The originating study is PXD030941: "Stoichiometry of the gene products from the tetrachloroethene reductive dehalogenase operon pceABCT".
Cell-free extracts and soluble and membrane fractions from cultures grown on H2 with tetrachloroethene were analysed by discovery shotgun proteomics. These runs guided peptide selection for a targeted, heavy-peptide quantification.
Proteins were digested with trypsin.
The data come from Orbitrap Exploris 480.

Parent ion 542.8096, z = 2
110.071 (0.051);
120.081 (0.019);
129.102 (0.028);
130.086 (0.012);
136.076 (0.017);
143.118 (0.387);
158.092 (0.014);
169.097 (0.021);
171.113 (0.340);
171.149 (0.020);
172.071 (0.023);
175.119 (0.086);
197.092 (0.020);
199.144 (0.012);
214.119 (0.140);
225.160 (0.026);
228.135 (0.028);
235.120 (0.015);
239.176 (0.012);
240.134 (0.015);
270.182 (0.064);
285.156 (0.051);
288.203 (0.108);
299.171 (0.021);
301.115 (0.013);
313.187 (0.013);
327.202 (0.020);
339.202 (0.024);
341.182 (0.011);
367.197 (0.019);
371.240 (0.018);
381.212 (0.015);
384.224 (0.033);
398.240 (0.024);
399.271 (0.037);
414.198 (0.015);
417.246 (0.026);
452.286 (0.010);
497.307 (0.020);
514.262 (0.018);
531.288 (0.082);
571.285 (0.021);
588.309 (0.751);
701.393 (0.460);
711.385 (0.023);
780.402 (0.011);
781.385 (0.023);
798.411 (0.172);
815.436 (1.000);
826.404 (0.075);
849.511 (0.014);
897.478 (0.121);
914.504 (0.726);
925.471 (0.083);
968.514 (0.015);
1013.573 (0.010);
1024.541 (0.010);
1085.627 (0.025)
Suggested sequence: AVVNLGNELR, 0.99
Mods: none
Chemical formula: C46H81N15O15
Monoisotopic mass: 1083.6037 Da
Bond coverage: 9 of 9
Residues the ladder does not order: none
Labelled peaks: 143.118: a2, 158.092: y1-NH3, 171.113: b2, 171.149: internal-VV-CO, 172.071: internal-GN, 175.119: y1, 199.144: internal-VV, 214.119: internal-VN, 228.135: internal-NL, 270.182: b3, 285.156: internal-NLG, 288.203: y2, 301.115: internal-GNE, 313.187: internal-VVN, 327.202: internal-VNL, 367.197: b4-NH3, 384.224: b4, 414.198: internal-LGNE, 417.246: y3, 497.307: b5, 514.262: y4-NH3, 531.288: y4, 571.285: y5-NH3, 588.309: y5, 701.393: y6, 798.411: y7-NH3, 815.436: y7, 897.478: y8-NH3, 914.504: y8, 1013.573: y9